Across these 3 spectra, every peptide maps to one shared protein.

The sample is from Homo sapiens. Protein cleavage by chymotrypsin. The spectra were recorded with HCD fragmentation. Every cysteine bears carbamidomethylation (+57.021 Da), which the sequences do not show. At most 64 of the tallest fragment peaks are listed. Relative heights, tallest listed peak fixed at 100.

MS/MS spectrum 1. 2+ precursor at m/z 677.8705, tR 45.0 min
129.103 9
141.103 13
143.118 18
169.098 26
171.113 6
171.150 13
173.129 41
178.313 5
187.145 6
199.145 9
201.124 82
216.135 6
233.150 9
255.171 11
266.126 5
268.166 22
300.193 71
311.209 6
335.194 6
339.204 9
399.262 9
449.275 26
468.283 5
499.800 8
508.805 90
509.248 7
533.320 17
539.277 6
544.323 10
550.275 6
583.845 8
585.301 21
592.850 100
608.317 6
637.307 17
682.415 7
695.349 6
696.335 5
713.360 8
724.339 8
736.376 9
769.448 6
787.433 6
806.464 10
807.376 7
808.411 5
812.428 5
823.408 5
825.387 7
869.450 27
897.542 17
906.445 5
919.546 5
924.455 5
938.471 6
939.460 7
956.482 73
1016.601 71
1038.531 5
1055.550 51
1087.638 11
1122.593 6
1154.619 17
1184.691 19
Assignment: SLVVSGVQHQSTL
Match confidence: near certain
Ions assigned:
171.150,internal VV-CO
173.129,a2
199.145,internal VV
201.124,b2
233.150,y2
266.126,internal QH
300.193,b3
399.262,b4
468.283,b5-H2O
585.301,y5
695.349,y6-H2O
696.335,y6-NH3
713.360,y6
812.428,y7
869.450,y8
938.471,y9-H2O
939.460,y9-NH3
956.482,y9
1038.531,y10-NH3
1055.550,y10
1122.593,b11
1154.619,y11

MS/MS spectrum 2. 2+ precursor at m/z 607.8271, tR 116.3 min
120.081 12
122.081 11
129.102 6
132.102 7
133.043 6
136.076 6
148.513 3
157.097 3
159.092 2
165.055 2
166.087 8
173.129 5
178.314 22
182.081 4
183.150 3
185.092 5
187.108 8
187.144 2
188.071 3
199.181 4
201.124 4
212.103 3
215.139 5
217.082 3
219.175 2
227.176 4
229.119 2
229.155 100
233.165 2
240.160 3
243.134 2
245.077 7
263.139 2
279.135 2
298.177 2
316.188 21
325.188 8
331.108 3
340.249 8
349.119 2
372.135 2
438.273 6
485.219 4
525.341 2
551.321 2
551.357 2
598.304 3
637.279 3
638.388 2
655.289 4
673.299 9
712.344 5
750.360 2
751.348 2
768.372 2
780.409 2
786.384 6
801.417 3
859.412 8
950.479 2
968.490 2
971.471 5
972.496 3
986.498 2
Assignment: STCPNLILSPL
Match confidence: near certain
Ions assigned:
132.102,y1
133.043,imm(C(cam))
157.097,internal SP-CO
173.129,internal LS-CO
185.092,internal SP
199.181,internal LI-CO
201.124,internal LS
212.103,internal PN
227.176,internal LI
229.155,y2
298.177,y3-H2O
316.188,y3
325.188,internal PNL
331.108,b3-H2O
349.119,b3
372.135,internal CPN
438.273,internal PNLI
485.219,internal CPNL
551.357,internal PNLIL
638.388,internal PNLILS
655.289,b6-H2O
673.299,b6
768.372,b7-H2O
786.384,b7
968.490,b9-H2O
986.498,b9

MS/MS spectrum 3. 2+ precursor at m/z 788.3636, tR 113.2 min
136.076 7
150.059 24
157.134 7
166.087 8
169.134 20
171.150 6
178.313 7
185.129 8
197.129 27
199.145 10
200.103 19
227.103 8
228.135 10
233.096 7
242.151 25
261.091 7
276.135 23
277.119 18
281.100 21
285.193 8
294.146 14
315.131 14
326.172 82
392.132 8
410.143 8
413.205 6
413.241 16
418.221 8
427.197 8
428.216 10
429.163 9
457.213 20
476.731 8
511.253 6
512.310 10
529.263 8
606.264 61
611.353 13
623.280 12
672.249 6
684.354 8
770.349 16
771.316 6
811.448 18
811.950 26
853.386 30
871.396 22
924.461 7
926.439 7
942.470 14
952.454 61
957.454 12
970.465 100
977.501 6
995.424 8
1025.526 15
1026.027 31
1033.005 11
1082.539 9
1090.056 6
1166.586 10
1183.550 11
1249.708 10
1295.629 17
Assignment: HLDEQFTVPVEMM
Match confidence: near certain
Ions assigned:
150.059,y1
281.100,y2
326.172,internal PVE
392.132,y3-H2O
410.143,y3
427.197,b7-H2O++
457.213,internal PVEM
476.731,b8-H2O++
606.264,y5
623.280,b5
770.349,b6
853.386,b7-H2O
871.396,b7
942.470,a8
952.454,b8-H2O
970.465,b8
1166.586,b10
1295.629,b11

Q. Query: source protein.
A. Alpha-2-antiplasmin (SERPINF2, P08697).

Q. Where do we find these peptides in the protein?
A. STCPNLILSPL (101-111), HLDEQFTVPVEMM (256-268), SLVVSGVQHQSTL (372-384).

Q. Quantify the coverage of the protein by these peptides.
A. covered=37; length=491 residues; coverage=8%